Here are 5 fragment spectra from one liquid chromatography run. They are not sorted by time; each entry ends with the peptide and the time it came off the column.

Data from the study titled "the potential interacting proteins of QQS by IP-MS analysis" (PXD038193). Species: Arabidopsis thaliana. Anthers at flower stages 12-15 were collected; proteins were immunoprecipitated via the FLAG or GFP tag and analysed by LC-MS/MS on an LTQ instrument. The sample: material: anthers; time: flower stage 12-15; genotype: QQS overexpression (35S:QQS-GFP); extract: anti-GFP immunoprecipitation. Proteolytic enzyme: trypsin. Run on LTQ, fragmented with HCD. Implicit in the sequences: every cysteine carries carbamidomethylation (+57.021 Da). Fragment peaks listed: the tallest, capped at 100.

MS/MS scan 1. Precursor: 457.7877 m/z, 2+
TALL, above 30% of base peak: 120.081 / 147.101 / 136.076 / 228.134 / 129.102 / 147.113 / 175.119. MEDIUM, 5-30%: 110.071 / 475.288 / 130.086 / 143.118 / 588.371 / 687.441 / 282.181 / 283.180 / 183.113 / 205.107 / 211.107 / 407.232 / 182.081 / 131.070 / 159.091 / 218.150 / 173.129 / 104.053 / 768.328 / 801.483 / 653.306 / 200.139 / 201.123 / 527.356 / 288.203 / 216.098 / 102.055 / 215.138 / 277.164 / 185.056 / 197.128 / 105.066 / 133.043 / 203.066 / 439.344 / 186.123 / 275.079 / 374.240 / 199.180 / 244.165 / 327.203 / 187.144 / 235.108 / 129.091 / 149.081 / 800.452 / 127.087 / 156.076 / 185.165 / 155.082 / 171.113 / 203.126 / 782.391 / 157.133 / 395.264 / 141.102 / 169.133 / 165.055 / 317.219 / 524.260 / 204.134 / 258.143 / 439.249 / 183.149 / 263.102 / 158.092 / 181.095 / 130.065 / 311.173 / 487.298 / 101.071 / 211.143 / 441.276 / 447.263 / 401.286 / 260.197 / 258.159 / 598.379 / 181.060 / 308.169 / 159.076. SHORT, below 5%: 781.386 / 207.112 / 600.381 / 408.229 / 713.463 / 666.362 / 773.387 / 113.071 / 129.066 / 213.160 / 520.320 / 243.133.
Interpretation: LNVLTGVAK [very strong, 99%]
Marked peaks:
129.102 → y1-H2O
130.086 → y1-NH3
147.113 → y1
200.139 → a2
201.123 → y2-NH3
211.107 → b2-NH3
218.150 → y2
228.134 → b2
258.143 → internal-TGV
317.219 → y3
327.203 → b3
374.240 → y4
475.288 → y5
588.371 → y6
687.441 → y7
801.483 → y8
tR = 26.1 min

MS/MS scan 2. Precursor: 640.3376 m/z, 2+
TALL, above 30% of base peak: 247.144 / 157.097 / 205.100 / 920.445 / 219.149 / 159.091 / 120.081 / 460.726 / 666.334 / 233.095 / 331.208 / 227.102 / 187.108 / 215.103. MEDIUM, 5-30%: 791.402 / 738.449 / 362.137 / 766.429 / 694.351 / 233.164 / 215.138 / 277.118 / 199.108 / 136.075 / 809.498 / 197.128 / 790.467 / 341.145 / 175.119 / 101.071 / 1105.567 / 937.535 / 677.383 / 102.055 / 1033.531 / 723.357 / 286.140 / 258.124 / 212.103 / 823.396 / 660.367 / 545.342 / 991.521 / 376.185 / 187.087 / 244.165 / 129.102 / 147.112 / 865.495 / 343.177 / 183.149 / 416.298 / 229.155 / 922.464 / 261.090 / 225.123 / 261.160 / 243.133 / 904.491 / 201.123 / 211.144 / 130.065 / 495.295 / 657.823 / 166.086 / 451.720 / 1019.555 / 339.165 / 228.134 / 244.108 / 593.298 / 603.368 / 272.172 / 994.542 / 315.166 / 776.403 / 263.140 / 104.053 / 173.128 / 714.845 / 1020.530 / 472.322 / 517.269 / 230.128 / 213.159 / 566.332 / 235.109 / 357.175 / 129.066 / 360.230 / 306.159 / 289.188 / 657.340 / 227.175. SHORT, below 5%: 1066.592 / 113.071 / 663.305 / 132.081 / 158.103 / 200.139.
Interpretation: FVLPETFDGVR [very strong, 99%]
Marked peaks:
102.055 → Imm-E
120.081 → Imm-F
175.119 → y1
219.149 → a2
247.144 → b2
331.208 → y3
339.165 → y6-NH3^2+
360.230 → b3
451.720 → y8-H2O^2+
460.726 → y8^2+
517.269 → y9^2+
593.298 → y5
694.351 → y6
823.396 → y7
920.445 → y8
1033.531 → y9
Further peaks fit a co-eluting peptide: TMEINPENSIMDELRK, 3+, precursor 640.64. Ions: y1 147.112, b2 233.095, b3 362.137, y3 416.298, y4 545.342, y5 660.367, y6 791.402, y7 904.491, y8 991.521, y9 1105.567
tR = 47.5 min

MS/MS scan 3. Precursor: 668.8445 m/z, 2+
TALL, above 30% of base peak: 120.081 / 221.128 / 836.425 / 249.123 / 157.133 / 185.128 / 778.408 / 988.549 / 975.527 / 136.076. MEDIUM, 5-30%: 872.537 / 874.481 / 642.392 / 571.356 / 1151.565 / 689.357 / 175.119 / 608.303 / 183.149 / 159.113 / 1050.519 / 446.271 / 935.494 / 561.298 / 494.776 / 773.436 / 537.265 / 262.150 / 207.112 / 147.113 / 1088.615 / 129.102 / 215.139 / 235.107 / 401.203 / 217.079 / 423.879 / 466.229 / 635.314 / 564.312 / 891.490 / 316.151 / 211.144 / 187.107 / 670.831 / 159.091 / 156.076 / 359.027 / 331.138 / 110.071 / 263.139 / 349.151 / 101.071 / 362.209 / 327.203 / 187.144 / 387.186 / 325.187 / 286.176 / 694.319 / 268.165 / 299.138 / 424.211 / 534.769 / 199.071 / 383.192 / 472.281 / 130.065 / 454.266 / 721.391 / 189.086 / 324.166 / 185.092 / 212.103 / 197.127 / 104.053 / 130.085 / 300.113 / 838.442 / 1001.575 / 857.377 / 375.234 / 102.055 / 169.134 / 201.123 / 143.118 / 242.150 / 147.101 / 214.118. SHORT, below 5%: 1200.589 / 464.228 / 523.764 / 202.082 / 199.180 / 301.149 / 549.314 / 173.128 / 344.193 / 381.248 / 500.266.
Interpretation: FSNPIGLAAGFDK [strong, 90%]
Marked peaks:
120.081 → Imm-F
129.102 → y1-H2O
130.085 → y1-NH3
147.113 → y1
207.112 → a2
235.107 → b2
242.150 → internal-GLA
268.165 → internal-PIG
325.187 → internal-NPI
331.138 → b3-H2O
349.151 → b3
381.248 → internal-PIGL
466.229 → y4
494.776 → y10^2+
537.265 → y5
608.303 → y6
721.391 → y7
778.408 → y8
891.490 → y9
988.549 → y10
Further peaks fit a co-eluting peptide: ALTDVFQDAISR, 2+, precursor 668.35. Ions: y1 175.119, b2 185.128, y2 262.150, b3 286.176, y3 375.234, b4 401.203, y4 446.271, y5 561.298, y6 689.357, y7 836.425, y8 935.494, y9 1050.519, y10 1151.565
tR = 47.4 min

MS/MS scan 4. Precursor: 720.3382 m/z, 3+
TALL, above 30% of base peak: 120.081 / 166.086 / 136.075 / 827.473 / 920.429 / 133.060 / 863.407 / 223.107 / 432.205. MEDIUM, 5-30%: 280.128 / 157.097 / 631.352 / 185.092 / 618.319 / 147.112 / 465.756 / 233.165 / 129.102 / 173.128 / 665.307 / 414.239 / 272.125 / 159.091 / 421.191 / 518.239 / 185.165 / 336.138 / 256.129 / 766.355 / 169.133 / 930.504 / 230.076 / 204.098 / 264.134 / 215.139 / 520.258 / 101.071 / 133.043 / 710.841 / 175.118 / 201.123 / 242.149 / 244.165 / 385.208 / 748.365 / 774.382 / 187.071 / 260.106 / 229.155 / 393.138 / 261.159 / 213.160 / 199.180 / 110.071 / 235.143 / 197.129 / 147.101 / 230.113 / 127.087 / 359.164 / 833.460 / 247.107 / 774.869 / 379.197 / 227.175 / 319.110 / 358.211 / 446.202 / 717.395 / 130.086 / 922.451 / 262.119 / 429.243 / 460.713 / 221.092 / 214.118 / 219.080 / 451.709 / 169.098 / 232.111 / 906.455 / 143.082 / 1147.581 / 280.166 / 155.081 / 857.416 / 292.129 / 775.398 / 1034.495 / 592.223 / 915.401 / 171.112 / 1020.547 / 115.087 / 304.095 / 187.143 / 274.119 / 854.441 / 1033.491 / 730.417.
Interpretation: FICVVEYGGDVGPTFCNPK [very strong, 99%]
Marked peaks:
120.081 → Imm-F
129.102 → y1-H2O
130.086 → y1-NH3
133.043 → Imm-C(cam)
136.075 → Imm-Y
147.112 → y1
230.076 → internal-GGD
233.165 → a2
244.165 → y2
256.129 → internal-GPT
261.159 → b2
272.125 → internal-GDV
358.211 → y3
393.138 → internal-YGGD
421.191 → b3
432.205 → y7^2+
451.709 → y8-H2O^2+
460.713 → y8^2+
518.239 → y4
520.258 → b4
665.307 → y5
748.365 → b6
766.355 → y6
863.407 → y7
920.429 → y8
tR = 48.0 min

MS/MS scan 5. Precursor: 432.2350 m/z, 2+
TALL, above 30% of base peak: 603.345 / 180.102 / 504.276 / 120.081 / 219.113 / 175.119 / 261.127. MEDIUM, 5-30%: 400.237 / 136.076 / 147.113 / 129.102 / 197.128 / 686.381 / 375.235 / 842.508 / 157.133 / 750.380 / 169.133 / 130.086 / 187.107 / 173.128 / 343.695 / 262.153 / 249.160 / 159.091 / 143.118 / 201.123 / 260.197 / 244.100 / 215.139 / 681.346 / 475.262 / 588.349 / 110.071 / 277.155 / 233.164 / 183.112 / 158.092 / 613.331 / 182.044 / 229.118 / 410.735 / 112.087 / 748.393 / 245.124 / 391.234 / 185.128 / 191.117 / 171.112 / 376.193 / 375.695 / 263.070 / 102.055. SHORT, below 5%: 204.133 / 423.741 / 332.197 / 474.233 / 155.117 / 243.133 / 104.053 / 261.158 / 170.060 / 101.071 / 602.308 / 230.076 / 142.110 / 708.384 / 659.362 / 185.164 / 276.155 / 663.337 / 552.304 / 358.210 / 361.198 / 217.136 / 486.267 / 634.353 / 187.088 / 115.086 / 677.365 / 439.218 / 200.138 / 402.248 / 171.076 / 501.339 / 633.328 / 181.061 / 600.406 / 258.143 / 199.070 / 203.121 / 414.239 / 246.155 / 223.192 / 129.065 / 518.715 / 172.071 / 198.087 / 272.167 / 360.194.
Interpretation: LM[Oxidation]VELSR [very strong, 99%]
Marked peaks:
102.055 → Imm-E
104.053 → Imm-M
112.087 → Imm-R-NH3
158.092 → y1-NH3
175.119 → y1
197.128 → b2-CH4SO
245.124 → y2-NH3
261.127 → b2
262.153 → y2
332.197 → a3
343.695 → y6-CH4SO^2+
358.210 → y3-NH3
360.194 → b3
375.235 → y3
375.695 → y6^2+
400.237 → precursor-CH4SO^2+
486.267 → y4-H2O
504.276 → y4
603.345 → y5
686.381 → y6-CH4SO
750.380 → y6
tR = 19.7 min